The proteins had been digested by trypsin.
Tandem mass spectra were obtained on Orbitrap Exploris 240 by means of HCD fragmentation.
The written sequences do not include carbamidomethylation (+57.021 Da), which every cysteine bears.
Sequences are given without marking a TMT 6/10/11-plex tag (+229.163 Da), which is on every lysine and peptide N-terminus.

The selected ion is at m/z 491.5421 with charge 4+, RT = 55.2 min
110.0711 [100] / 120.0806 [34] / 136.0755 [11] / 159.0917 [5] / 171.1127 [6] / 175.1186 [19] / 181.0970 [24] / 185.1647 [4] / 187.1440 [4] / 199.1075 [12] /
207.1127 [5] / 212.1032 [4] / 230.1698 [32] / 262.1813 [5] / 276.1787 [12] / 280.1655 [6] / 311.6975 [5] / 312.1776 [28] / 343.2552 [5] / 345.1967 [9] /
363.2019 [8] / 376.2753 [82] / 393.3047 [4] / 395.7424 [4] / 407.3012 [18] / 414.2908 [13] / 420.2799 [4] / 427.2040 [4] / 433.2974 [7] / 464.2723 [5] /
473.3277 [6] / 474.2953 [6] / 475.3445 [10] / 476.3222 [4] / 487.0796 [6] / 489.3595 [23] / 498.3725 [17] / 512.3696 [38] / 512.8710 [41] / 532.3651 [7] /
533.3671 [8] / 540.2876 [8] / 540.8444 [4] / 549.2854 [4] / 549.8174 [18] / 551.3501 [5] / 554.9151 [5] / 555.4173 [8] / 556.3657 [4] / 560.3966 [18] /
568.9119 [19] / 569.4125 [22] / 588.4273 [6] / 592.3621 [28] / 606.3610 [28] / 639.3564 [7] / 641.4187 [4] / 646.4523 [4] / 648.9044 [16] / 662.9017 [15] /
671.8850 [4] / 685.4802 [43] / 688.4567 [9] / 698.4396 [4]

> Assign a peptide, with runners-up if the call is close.
IASMVRPGGLLVIDHR
Certainty: 99%

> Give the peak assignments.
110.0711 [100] imm H / 120.0806 [34] unassigned / 136.0755 [11] unassigned / 159.0917 [5] unassigned / 171.1127 [6] unassigned / 175.1186 [19] y1 / 181.0970 [24] unassigned / 185.1647 [4] unassigned / 187.1440 [4] unassigned / 199.1075 [12] unassigned /
207.1127 [5] unassigned / 212.1032 [4] int PGG / 230.1698 [32] cleaved tag / 262.1813 [5] unassigned / 276.1787 [12] unassigned / 280.1655 [6] unassigned / 311.6975 [5] unassigned / 312.1776 [28] y2 / 343.2552 [5] b1 / 345.1967 [9] unassigned /
363.2019 [8] unassigned / 376.2753 [82] unassigned / 393.3047 [4] unassigned / 395.7424 [4] unassigned / 407.3012 [18] unassigned / 414.2908 [13] b2 / 420.2799 [4] unassigned / 427.2040 [4] y3 / 433.2974 [7] unassigned / 464.2723 [5] unassigned /
473.3277 [6] a3 / 474.2953 [6] unassigned / 475.3445 [10] unassigned / 476.3222 [4] unassigned / 487.0796 [6] unassigned / 489.3595 [23] unassigned / 498.3725 [17] unassigned / 512.3696 [38] unassigned / 512.8710 [41] unassigned / 532.3651 [7] unassigned /
533.3671 [8] unassigned / 540.2876 [8] y4 / 540.8444 [4] unassigned / 549.2854 [4] unassigned / 549.8174 [18] b9²⁺ / 551.3501 [5] unassigned / 554.9151 [5] unassigned / 555.4173 [8] unassigned / 556.3657 [4] unassigned / 560.3966 [18] unassigned /
568.9119 [19] unassigned / 569.4125 [22] unassigned / 588.4273 [6] unassigned / 592.3621 [28] unassigned / 606.3610 [28] b10²⁺ / 639.3564 [7] y5 / 641.4187 [4] unassigned / 646.4523 [4] unassigned / 648.9044 [16] unassigned / 662.9017 [15] b11²⁺ /
671.8850 [4] unassigned / 685.4802 [43] unassigned / 688.4567 [9] unassigned / 698.4396 [4] unassigned

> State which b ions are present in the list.
b1, b2, b9, b10 and b11.